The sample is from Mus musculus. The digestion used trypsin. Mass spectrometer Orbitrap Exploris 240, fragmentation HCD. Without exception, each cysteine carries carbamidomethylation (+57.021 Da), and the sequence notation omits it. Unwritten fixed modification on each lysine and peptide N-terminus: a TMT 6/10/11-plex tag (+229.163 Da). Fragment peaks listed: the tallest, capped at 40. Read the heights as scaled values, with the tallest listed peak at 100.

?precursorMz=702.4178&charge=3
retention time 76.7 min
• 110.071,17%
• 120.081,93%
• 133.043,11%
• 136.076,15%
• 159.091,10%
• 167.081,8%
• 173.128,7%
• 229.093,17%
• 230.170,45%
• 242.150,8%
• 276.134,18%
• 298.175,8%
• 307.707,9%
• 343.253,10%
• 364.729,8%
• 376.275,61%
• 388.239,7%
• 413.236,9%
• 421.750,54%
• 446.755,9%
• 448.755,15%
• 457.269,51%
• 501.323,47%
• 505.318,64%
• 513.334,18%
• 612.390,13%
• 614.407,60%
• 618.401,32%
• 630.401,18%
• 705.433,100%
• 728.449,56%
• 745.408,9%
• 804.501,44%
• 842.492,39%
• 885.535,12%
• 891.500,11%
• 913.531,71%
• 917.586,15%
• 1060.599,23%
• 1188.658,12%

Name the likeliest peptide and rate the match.
ASLINNAFQLVSIEK
Probability correct: 99%

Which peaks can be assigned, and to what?
| m/z | ion |
|---|---|
| 705.433 | y4 |
| 120.081 | Imm-F |
| 913.531 | b7 |
| 505.318 | y2 |
| 376.275 | y1 |
| 614.407 | b4 |
| 728.449 | b5 |
| 501.323 | b3 |
| 230.170 | whole tag |
| 804.501 | y5 |
| 842.492 | b6 |
| 618.401 | y3 |
| 1060.599 | b8 |
| 276.134 | internal FQ |
| 229.093 | internal NN |
| 917.586 | y6 |
| 885.535 | a7 |
| 1188.658 | b9 |
| 242.150 | internal QL |
| 388.239 | b2 |

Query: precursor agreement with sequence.
+0.8 ppm, based on a calculated m/z of 702.4172.